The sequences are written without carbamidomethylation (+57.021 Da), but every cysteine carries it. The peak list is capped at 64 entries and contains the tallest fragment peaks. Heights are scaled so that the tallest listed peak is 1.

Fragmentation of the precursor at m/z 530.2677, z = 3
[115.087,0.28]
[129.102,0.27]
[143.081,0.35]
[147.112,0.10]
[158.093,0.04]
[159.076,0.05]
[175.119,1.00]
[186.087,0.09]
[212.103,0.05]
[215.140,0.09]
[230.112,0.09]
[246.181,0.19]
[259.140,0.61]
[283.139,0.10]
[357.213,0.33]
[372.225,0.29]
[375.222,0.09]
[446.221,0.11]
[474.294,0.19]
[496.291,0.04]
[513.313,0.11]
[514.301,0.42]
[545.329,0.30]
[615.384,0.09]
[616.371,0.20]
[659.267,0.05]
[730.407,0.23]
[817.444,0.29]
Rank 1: AASAAGDDLSNAAVEVK
Posterior probability: 99%
Close rivals: none in contention
Modified residues: none; Molecular formula: C65H109N19O27; Calculated monoisotopic mass: 1587.7740 Da; Explained intensity: 54%; Backbone bonds with an ion: 11 of 16; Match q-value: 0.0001; From protein: Alanine--tRNA ligase (alaS, Q88EI8); Residues: 752-768; Species: Pseudomonas putida
Fragment matches:
y1 147.112
y2 246.181
y3 375.222
y4 474.294
y5 545.329
y6 616.371
y7 730.407
y8 817.444
b2 143.081
b3 230.112
b8 659.267
y1-H2O 129.102
y3-H2O 357.213
b3-H2O 212.103
b4-H2O 283.139
a2 115.087
internal-NA-CO 158.093
internal-AS 159.076
internal-NA 186.087

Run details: The sample was prepared from Pseudomonas putida KT2440. Recorded for this sample: strain: PaW85 (KT2440 isogenic); material: whole cells; genotype: rluA deletion; medium: M9 glucose + casamino acids; time: mid-log phase. The sample was digested using trypsin. Recorded on LTQ Orbitrap XL.